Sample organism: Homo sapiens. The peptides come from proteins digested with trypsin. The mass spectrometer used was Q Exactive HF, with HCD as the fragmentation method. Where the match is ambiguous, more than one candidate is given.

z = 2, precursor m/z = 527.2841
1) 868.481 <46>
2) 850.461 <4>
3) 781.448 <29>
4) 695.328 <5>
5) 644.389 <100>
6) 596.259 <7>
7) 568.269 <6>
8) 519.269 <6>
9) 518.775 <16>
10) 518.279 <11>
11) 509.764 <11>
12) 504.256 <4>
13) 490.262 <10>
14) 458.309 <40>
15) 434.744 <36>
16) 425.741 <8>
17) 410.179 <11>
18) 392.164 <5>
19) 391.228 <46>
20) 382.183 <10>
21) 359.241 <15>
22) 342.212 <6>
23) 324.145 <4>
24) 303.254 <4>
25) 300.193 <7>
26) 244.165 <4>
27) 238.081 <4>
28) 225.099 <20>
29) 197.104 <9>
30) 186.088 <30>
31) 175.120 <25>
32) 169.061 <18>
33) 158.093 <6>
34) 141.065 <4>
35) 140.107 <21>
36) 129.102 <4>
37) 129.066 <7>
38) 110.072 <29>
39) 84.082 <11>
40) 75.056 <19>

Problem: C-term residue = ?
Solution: Arginine, symbol R.

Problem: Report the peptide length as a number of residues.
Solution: The peptide has 8 residues.

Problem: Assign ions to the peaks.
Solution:
- 175.120: y1
- 359.241: y2
- 458.309: y3
- 644.389: y4
- 781.448: y5
- 391.228: y5++
- 868.481: y6
- 434.744: y6++
- 186.088: b2
- 410.179: b4
- 596.259: b5
- 695.328: b6
- 342.212: y2-NH3
- 425.741: y6-H2O++
- 490.262: y7-NH3++
- 169.061: b2-NH3
- 392.164: b4-H2O
- 158.093: a2
- 382.183: a4
- 518.279: precursor-H2O++
- 518.775: precursor-NH3++
- 197.104: internal SH-CO
- 225.099: internal SH
- 324.145: internal HW
- 110.072: immonium H

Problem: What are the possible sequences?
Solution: GQSHWVK[+56.0262]R
Match probability: 90%

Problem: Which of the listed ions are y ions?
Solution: y1, y2, y3, y4, y5 and y6.

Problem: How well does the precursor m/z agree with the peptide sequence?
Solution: Error in ppm: +2.0 (calculated m/z 527.2831).

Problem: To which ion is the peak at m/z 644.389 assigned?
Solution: The identity of the m/z 644.389 peak is y4: the last 4 residues (WVKR), charge 1+.